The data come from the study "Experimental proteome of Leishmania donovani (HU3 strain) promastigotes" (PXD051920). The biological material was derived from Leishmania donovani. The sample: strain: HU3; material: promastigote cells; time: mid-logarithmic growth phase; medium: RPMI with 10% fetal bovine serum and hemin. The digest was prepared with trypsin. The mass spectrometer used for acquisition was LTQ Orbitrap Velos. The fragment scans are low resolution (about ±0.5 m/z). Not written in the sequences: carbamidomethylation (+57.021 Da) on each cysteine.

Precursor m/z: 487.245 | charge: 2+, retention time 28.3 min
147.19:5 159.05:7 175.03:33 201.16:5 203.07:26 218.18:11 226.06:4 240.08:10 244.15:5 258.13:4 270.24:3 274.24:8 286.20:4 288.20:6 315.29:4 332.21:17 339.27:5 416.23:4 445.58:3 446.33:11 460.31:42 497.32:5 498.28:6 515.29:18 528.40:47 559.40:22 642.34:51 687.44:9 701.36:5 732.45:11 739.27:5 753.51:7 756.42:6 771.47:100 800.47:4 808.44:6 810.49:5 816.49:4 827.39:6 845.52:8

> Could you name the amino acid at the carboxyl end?
That is lysine (K).

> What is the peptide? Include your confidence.
AMENPNVAK
Confidence: 0.99

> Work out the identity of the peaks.
y_1 147.19
y_2 218.18
y_5 528.40
y_6 642.34
y_7 771.47
b_2 203.07
b_3 332.21
b_4 446.33
b_7 756.42
b_8 827.39
y_2-NH3 201.16
y_7-H2O 753.51
b_7-NH3 739.27
b_8-NH3 810.49
a_2 175.03
a_5 515.29

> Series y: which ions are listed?
y1, y2, y5, y6 and y7.

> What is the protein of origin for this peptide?
Mitochondrial-type heat shock protein 70 (CGC20_6570, A0A504XAT7), residues 1253 to 1261 (other genes whose proteins hold it: 9).